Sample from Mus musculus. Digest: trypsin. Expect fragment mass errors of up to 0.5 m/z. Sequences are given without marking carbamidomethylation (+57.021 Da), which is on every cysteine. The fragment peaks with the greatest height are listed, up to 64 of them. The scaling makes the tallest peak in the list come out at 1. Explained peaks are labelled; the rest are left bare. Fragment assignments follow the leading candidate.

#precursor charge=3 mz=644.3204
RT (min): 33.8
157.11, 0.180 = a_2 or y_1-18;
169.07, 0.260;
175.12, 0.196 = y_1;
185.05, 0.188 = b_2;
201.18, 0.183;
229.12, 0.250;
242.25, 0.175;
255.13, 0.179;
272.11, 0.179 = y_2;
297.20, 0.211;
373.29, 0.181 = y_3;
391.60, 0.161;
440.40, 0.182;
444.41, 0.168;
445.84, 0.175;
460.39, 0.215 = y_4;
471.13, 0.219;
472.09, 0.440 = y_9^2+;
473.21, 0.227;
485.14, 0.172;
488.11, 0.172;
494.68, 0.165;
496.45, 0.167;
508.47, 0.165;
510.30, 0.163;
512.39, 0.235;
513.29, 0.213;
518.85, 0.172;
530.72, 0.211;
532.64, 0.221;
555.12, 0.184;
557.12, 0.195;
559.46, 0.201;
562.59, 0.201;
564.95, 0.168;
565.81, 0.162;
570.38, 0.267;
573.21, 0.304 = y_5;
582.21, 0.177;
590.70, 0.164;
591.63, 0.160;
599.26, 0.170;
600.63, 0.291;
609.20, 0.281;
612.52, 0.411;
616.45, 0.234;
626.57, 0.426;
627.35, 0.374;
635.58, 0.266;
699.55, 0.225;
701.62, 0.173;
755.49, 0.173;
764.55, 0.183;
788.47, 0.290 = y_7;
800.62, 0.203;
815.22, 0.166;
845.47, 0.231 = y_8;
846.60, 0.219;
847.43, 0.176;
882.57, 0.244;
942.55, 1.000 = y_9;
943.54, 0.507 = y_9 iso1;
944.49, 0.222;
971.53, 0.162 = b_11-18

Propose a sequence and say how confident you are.
SPASTSSVNGTPGSQLSTPR (prob. 99%)

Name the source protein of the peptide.
Serine/threonine-protein kinase DCLK1 (Dclk1, Q9JLM8), residues 307 to 326.